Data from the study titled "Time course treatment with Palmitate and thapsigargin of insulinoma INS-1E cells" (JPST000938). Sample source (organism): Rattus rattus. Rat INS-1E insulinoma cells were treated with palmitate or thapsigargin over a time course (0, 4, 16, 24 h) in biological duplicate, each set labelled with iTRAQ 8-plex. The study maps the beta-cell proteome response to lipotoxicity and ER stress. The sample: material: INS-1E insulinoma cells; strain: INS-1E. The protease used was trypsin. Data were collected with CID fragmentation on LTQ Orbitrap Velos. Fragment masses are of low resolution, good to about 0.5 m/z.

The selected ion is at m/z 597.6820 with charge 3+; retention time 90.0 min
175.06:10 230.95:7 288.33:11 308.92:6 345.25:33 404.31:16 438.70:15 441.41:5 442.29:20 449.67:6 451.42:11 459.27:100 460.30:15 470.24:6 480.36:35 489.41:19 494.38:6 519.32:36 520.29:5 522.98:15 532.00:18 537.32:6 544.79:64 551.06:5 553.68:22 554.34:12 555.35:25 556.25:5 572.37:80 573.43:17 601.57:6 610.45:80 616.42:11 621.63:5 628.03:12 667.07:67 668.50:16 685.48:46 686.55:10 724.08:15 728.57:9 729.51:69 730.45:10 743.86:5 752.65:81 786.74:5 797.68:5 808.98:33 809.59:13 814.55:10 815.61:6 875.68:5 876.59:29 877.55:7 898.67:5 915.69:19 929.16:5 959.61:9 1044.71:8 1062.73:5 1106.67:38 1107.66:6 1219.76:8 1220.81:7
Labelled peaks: y(1)+ at 175.06, y(2)+ at 288.33, y(3)+ at 345.25, y(4)+ at 459.27, y(5)+ at 572.37, y(6)+ at 685.48, y(7)+ at 814.55, y(8)+ at 915.69, y(9)+ at 1062.73, y(9)++ at 532.00, b(1)+ at 404.31, b(2)+ at 519.32, b(3)+ at 616.42, b(4)+ at 729.51, b(5)+ at 876.59, b(6)++ at 489.41, b(7)+ at 1106.67, b(7)++ at 553.68, b(8)+ at 1219.76, b(8)++ at 610.45, b(9)++ at 667.07, b(10)++ at 724.08, b(11)++ at 752.65, b(12)++ at 808.98, y(4)-NH3+ at 442.29, y(5)-NH3+ at 555.35, y(9)-H2O+ at 1044.71, y(9)-H2O++ at 522.98, y(11)-H2O++ at 628.03, b(6)-H2O+ at 959.61, b(6)-H2O++ at 480.36, b(7)-H2O++ at 544.79, b(8)-H2O++ at 601.57, y(4)+ M+1 at 460.30, b(2)+ M+1 at 520.29, y(5)-NH3+ M+1 at 556.25, y(5)+ M+1 at 573.43, y(6)+ M+1 at 686.55, b(4)+ M+1 at 730.45, y(7)+ M+1 at 815.61, b(5)+ M+1 at 877.55, b(7)+ M+1 at 1107.66, b(8)+ M+1 at 1220.81
Putative peptide: (+304.21)-VDPLFTELLNGIR (near certain, 99%)
PTMs: an iTRAQ 8-plex tag on the N-terminus
Chemical formula: C75[13C]7H135N20[15N]O23
Calculated mass: 1790.0245 Da
Mass error: -0.2 ppm
Bonds covered: 12 of 12
Precursor neutral mass: 1790.024 Da